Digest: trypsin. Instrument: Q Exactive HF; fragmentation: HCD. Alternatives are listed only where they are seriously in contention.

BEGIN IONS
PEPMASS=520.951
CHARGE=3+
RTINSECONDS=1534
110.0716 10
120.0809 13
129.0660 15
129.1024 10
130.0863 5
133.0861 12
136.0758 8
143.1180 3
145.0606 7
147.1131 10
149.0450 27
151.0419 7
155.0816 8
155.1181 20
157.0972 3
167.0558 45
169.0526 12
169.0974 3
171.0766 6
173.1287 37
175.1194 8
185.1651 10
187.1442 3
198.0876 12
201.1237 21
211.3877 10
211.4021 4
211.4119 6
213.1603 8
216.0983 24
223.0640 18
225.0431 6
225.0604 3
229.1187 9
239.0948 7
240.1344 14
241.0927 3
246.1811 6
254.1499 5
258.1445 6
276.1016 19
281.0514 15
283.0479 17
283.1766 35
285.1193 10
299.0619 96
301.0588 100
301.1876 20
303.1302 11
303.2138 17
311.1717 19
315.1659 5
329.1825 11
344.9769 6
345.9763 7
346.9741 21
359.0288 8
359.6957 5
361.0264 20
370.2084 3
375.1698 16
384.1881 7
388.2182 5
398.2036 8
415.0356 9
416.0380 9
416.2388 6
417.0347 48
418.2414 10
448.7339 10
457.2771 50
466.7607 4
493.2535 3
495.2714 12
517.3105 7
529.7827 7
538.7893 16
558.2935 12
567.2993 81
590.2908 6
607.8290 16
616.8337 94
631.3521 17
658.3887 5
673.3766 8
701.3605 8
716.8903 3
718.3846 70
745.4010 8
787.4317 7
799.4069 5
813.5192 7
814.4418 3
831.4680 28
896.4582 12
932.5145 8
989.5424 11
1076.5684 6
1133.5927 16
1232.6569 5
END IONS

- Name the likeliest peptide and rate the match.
  AGSIVGSGTISNVDRK
ID confidence: 99%

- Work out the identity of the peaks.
  147.1131: y1, 303.2138: y2, 418.2414: y3, 517.3105: y4, 631.3521: y5, 718.3846: y6, 359.6957: y6++, 831.4680: y7, 416.2388: y7++, 932.5145: y8, 466.7607: y8++, 989.5424: y9, 495.2714: y9++, 1076.5684: y10, 538.7893: y10++, 1133.5927: y11, 567.2993: y11++, 1232.6569: y12, 616.8337: y12++, 673.3766: y13++, 716.8903: y14++, 745.4010: y15++, 129.0660: b2, 216.0983: b3, 329.1825: b4, 129.1024: y1-H2O, 130.0863: y1-NH3, 701.3605: y6-NH3, 814.4418: y7-NH3, 529.7827: y10-H2O++, 558.2935: y11-H2O++, 607.8290: y12-H2O++, 198.0876: b3-H2O, 311.1717: b4-H2O, 301.1876: a4, 240.1344: GSI-H2O internal, 258.1445: GSI internal, 303.1302: GSGT internal, 315.1659: ISN internal

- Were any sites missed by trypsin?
  Missed sites: 1, after R15.

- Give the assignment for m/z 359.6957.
  Ion: y6++. m/z: 359.6957. Corresponds to the last 6 residues (SNVDRK), charge 2+.

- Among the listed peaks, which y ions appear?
  y1, y2, y3, y4, y5, y6, y7, y8, y9, y10, y11, y12, y13, y14 and y15.